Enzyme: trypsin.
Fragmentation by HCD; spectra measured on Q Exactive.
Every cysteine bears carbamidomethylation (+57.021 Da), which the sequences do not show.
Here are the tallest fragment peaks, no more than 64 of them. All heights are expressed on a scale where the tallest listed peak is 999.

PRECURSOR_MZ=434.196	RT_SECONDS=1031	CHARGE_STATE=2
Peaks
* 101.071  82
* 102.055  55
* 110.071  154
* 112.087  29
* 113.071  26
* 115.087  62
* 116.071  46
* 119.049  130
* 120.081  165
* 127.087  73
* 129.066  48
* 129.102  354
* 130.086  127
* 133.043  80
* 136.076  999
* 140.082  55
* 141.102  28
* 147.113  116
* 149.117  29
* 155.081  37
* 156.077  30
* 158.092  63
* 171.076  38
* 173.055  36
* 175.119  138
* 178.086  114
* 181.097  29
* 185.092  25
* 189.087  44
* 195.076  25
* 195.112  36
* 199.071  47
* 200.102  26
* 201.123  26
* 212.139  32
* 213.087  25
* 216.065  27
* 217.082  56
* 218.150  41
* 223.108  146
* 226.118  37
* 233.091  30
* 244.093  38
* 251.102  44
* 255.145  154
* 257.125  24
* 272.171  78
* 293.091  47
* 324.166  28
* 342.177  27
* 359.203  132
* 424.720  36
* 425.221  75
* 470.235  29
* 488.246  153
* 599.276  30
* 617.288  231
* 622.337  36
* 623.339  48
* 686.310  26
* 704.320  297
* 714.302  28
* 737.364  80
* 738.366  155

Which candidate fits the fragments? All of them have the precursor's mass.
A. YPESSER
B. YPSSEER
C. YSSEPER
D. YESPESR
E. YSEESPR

Which one? E, YSEESPR. Count of matched b and y ions: 2 for A, 2 for B, 4 for C, 3 for D and 7 for E.

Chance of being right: 99%
Ion assignments:
* 136.076 = imm. Y
* 704.320 = y6
* 617.288 = y5
* 255.145 = y2-NH3
* 488.246 = y4
* 223.108 = a2
* 175.119 = y1
* 359.203 = y3
* 272.171 = y2
* 158.092 = y1-NH3
* 217.082 = internal SE
* 102.055 = imm. E
* 199.071 = internal SE-H2O
* 189.087 = internal SE-CO
* 251.102 = b2
* 599.276 = y5-H2O
* 233.091 = b2-H2O
* 470.235 = y4-H2O
* 112.087 = imm. R-NH3
* 342.177 = y3-NH3
* 686.310 = y6-H2O
* 185.092 = internal SP